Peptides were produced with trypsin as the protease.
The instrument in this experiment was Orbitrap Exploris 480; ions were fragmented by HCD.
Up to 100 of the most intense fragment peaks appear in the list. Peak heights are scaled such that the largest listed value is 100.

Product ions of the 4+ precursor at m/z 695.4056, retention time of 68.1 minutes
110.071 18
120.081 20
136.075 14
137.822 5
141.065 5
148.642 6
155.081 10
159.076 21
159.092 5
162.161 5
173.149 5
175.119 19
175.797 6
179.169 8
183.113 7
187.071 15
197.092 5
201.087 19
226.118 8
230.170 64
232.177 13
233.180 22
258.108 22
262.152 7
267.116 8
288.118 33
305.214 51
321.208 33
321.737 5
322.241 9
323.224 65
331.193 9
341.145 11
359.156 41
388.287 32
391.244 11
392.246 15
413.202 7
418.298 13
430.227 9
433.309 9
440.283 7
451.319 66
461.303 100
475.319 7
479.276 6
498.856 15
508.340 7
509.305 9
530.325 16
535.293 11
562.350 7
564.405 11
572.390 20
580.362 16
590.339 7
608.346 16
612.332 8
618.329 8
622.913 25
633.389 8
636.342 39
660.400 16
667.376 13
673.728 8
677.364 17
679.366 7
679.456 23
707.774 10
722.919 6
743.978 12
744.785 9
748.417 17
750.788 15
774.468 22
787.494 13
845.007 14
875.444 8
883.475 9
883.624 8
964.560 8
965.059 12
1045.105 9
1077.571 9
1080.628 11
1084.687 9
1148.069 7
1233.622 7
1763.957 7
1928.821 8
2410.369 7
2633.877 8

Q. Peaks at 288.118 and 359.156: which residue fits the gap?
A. Delta = 71.038; match: alanine (A) (residue mass 71.037).

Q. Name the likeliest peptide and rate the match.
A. TGEAVAEK[+304.2071]DSEITFIK[+304.2071]K[+304.2071] (99%)

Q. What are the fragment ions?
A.
120.081,immonium F
141.065,b2-H2O
159.076,b2
258.108,internal GEA
288.118,b3
305.214,tag ion
341.145,b4-H2O
359.156,b4
433.309,y1-H2O
451.319,y1
498.856,y3^2
572.390,y4^2
622.913,y5^2
633.389,internal AEK[+304.2071]
679.456,y6^2
707.774,y10^3
743.978,y7^2
748.417,internal AEK[+304.2071]D
750.788,y11^3
774.468,y12^3
787.494,y8^2
845.007,y9^2
883.624,y2

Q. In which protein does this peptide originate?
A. Complement C5 (C5, P01031), residues 1587 to 1603.

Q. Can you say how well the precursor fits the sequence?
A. The calculated m/z equals 695.4072; accordingly, the error equals -2.3 ppm.

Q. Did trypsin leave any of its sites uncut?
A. The count is 2, after K8 and K16.

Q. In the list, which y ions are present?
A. y1, y2, y3, y4, y5, y6, y7, y8, y9, y10, y11 and y12.